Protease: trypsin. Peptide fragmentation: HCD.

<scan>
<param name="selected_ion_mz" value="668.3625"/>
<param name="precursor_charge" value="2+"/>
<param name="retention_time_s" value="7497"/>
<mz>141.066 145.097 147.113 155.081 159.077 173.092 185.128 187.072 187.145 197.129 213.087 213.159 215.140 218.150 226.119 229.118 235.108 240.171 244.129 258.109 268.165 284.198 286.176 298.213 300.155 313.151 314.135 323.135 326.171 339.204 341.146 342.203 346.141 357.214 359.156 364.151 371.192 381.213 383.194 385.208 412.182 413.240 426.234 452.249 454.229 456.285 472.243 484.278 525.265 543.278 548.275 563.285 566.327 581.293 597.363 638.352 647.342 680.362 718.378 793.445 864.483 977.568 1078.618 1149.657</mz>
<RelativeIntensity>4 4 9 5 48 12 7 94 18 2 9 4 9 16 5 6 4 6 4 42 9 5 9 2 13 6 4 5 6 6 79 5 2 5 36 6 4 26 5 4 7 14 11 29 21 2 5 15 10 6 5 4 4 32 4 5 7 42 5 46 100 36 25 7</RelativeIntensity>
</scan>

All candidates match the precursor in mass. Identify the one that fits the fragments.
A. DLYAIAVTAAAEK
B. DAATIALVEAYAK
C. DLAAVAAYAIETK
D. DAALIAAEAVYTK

DAATIALVEAYAK, choice B. b and y ions matched to peaks: 3 for A, 16 for B, 4 for C and 7 for D.

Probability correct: 99%
Annotated peaks: 864.483 = y8+ | 187.072 = b2+ | 341.146 = b4-H2O+ | 159.077 = a2+ | 793.445 = y7+ | 258.109 = b3+ | 680.362 = y6+ | 977.568 = y9+ | 359.156 = b4+ | 581.293 = y5+ | 452.249 = y4+ | 381.213 = y3+ | 1078.618 = y10+ | 454.229 = b5-H2O+ | 187.145 = internal TI-CO | 218.150 = y2+ | 413.240 = internal ALVE | 300.155 = internal VEA | 173.092 = internal AT | 525.265 = b6-H2O+ | 147.113 = y1+ | 286.176 = internal ATI | 268.165 = internal ATI-H2O | 215.140 = internal TI | 1149.657 = y11+ | 185.128 = internal IA | 364.151 = internal EAY | 229.118 = internal VE | 543.278 = b6+ | 472.243 = b5+ | 226.119 = internal AAT-H2O | 155.081 = internal AT-H2O | 357.214 = internal AATI | 284.198 = internal ALV | 638.352 = b7-H2O+ | 342.203 = internal LVE | 235.108 = internal AY | 145.097 = internal AT-CO | 566.327 = y11-H2O++ | 563.285 = y5-H2O+ | 244.129 = internal AAT | 213.159 = internal LV | 197.129 = internal TI-H2O | 298.213 = internal IAL | 346.141 = internal EAY-H2O